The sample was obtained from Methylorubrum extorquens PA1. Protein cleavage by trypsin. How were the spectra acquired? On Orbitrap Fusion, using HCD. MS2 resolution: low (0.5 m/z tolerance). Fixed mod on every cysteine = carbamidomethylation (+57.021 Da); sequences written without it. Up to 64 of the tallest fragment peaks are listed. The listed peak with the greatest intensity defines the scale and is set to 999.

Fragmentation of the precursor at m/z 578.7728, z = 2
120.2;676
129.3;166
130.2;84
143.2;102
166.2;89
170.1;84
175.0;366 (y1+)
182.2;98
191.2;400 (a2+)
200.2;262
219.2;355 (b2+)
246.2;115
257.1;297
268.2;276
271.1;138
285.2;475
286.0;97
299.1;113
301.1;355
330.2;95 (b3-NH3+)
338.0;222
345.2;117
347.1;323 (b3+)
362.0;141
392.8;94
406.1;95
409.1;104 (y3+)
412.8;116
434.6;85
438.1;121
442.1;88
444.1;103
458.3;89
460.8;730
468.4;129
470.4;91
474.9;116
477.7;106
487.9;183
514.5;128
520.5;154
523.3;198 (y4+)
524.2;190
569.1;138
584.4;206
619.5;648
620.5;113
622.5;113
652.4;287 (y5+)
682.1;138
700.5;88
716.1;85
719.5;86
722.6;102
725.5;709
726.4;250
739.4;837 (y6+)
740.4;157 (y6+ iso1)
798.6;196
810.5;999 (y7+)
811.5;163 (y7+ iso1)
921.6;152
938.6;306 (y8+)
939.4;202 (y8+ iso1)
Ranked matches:
#1 FAQASENAYR, 99%
Mods: none
Error: +0.1 ppm
Backbone bonds with an ion: 7 of 9
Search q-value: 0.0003
Protein: Putative ABC transporter related, fused ATPase and transmembrane permease domains (TK0001_3513, A0A2N9ARY5)
Species: Methylorubrum extorquens
Observed mass: 1155.531 Da